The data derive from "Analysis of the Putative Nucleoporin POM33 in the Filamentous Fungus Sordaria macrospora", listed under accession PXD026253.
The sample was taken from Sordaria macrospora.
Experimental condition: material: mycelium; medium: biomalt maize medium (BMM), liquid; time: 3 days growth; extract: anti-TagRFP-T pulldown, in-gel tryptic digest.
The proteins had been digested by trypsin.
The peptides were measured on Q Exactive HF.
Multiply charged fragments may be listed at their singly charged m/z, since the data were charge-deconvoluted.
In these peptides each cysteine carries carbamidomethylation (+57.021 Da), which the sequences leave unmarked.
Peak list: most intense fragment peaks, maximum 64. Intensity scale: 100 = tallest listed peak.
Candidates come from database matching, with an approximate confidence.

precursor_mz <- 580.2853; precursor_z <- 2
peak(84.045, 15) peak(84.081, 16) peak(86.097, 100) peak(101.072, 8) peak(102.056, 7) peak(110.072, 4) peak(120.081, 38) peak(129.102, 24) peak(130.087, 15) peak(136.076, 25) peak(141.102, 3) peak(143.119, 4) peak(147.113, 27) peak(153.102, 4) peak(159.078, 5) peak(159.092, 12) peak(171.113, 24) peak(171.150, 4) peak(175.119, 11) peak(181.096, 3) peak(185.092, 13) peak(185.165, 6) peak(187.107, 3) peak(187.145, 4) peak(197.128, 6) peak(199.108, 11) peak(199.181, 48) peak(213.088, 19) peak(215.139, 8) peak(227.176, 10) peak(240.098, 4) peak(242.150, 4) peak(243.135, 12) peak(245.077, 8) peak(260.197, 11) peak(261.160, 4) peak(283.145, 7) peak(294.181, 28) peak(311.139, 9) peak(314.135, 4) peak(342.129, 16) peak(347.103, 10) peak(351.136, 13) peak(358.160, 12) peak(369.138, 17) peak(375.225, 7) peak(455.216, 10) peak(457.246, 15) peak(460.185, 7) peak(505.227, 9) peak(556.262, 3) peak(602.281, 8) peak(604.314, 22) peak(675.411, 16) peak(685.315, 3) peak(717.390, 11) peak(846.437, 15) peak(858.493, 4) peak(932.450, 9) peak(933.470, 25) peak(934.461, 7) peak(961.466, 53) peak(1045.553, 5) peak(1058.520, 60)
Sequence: TPDELFYFK
How sure: firm, 99%
Monoisotopic mass: 1158.5597 Da; Mass error: -3.2 ppm; Intensity explained: 71%; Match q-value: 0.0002; Protein match: Pyruvate dehydrogenase E1 component subunit alpha, mitochondrial (SMACR_05316, A0A8S8ZWJ1); Taxon: Sordaria macrospora; Order taken from the database: none
Matched peaks:
- 147.113: y_1
- 294.181: y_2
- 457.246: y_3
- 604.314: y_4
- 717.390: y_5
- 846.437: y_6
- 961.466: y_7
- 1058.520: y_8
- 199.108: b_2
- 314.135: b_3
- 556.262: b_5
- 129.102: y_1-H2O
- 130.087: y_1-NH3
- 181.096: b_2-H2O
- 685.315: b_6-H2O
- 171.113: a_2
- 185.092: int PD-CO
- 213.088: int PD
- 215.139: int EL-CO
- 243.135: int EL
- 245.077: int DE
- 261.160: int LF
- 283.145: int FY-CO
- 311.139: int FY
- 342.129: int PDE
- 358.160: int DEL
- 455.216: int PDEL
- 505.227: int DELF
- 602.281: int PDELF
- 84.045: immonium E-H2O
- 84.081: immonium K-NH3
- 86.097: immonium L/I
- 102.056: immonium E
- 120.081: immonium F
- 136.076: immonium Y